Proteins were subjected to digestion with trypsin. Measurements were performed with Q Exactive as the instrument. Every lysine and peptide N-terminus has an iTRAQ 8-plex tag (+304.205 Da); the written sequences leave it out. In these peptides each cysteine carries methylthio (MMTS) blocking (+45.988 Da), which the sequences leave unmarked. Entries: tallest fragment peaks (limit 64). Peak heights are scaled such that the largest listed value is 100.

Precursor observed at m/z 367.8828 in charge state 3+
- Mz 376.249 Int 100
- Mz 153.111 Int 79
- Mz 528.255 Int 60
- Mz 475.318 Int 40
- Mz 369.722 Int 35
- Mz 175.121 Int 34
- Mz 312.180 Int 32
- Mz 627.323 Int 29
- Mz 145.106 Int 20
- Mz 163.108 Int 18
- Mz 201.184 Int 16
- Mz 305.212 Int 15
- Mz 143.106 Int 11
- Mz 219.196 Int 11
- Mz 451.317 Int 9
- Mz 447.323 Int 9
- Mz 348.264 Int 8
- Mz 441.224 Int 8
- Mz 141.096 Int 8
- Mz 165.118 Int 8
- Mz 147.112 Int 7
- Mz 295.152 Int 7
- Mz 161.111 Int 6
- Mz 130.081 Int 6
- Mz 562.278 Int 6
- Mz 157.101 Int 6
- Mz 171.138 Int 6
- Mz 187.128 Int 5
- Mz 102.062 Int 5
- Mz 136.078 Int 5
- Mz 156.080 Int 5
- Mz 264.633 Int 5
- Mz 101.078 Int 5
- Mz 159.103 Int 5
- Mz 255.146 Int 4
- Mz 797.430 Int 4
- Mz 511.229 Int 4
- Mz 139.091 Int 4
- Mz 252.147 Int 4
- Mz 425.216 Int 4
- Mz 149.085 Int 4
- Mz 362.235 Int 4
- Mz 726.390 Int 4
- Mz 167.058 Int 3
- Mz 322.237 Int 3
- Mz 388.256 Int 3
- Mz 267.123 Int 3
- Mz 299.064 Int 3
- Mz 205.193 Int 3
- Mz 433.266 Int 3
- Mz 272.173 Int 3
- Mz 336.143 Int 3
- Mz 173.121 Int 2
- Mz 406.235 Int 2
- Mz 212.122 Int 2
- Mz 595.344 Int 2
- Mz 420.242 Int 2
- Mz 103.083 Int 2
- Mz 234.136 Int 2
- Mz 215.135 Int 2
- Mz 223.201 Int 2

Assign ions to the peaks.
- 175.12: y1
- 264.63: y4^2+
- 295.15: y2-NH3
- 305.21: tag ion
- 312.18: y2
- 376.25: b1
- 441.22: y3
- 447.32: a2
- 475.32: b2
- 511.23: y4-NH3
- 528.26: y4
- 627.32: y5
- 726.39: y6

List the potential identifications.
- AVVSEHR | near certain, 99%

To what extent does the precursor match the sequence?
theoretical_mz=367.8821; error=+1.9 ppm.